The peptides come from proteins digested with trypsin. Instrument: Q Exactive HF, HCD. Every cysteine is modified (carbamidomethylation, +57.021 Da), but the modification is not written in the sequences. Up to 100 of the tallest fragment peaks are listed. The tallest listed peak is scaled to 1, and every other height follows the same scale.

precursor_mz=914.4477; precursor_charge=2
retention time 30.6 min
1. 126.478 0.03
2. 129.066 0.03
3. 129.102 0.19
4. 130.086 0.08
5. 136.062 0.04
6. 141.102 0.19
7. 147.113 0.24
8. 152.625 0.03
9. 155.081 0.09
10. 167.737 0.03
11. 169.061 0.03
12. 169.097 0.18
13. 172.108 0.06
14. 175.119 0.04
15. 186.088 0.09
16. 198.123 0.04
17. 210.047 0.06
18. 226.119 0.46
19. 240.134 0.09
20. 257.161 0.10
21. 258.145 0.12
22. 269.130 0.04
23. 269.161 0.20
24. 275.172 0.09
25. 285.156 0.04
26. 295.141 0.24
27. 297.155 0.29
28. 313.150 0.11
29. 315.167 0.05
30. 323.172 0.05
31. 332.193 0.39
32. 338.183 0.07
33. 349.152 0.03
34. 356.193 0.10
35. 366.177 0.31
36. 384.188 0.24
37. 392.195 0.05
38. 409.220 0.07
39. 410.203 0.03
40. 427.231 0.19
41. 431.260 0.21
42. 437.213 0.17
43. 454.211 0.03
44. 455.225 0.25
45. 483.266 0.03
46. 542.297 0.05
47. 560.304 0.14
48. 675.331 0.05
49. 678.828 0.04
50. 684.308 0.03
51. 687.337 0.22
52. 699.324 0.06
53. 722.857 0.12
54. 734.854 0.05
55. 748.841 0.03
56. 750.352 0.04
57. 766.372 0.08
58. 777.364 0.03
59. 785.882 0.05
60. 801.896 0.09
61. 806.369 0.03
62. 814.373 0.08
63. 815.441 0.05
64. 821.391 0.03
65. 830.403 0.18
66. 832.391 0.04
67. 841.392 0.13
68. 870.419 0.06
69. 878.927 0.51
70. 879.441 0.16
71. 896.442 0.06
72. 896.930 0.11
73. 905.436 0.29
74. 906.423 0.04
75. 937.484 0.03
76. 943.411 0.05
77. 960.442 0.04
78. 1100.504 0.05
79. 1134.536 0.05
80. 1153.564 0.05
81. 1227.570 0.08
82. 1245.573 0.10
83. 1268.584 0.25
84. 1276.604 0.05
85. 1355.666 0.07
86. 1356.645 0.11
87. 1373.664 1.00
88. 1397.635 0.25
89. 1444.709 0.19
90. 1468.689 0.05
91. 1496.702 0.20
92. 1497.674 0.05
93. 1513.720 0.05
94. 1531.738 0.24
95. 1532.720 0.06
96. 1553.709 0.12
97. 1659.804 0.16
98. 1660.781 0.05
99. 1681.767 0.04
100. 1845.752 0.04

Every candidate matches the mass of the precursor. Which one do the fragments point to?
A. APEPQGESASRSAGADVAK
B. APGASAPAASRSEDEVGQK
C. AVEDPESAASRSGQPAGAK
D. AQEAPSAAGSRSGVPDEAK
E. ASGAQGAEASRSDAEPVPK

B (APGASAPAASRSEDEVGQK).

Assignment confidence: 99%
Fragment assignments: {"internal-GA": 129.07, "y1-H2O": 129.10, "y1-NH3": 130.09, "a2": 141.10, "y1": 147.11, "internal-PG": 155.08, "b2": 169.10, "internal-GQ": 186.09, "a3": 198.12, "b3": 226.12, "internal-APA": 240.13, "y2-H2O": 257.16, "y2-NH3": 258.15, "a4": 269.16, "y2": 275.17, "internal-VGQ": 285.16, "b4": 297.16, "internal-PGAS": 313.15, "y3-NH3": 315.17, "y3": 332.19, "a5": 356.19, "b5-H2O": 366.18, "b5": 384.19, "a6": 427.23, "y4": 431.26, "b6-H2O": 437.21, "b6": 455.23, "internal-PAASR": 483.27, "y5-H2O": 542.30, "y5": 560.30, "y6": 675.33, "y13-NH3 2+": 678.83, "y13 2+": 687.34, "b15 2+": 699.32, "y14 2+": 722.86, "y15 2+": 766.37, "b17 2+": 777.36, "y16 2+": 801.90, "y17-H2O 2+": 821.39, "y17 2+": 830.40, "b18-H2O 2+": 832.39, "b18 2+": 841.39, "y18-NH3 2+": 870.42, "y18 2+": 878.93, "prec-H2O 2+": 905.44, "b11": 937.48, "y10": 1134.54, "b13": 1153.56, "b14": 1268.58, "y12": 1276.60, "y13-H2O": 1355.67, "y13-NH3": 1356.65, "y13": 1373.66, "b15": 1397.64, "y14": 1444.71, "b16": 1496.70, "y15-H2O": 1513.72, "y15": 1531.74, "b17": 1553.71, "y17": 1659.80, "b18": 1681.77}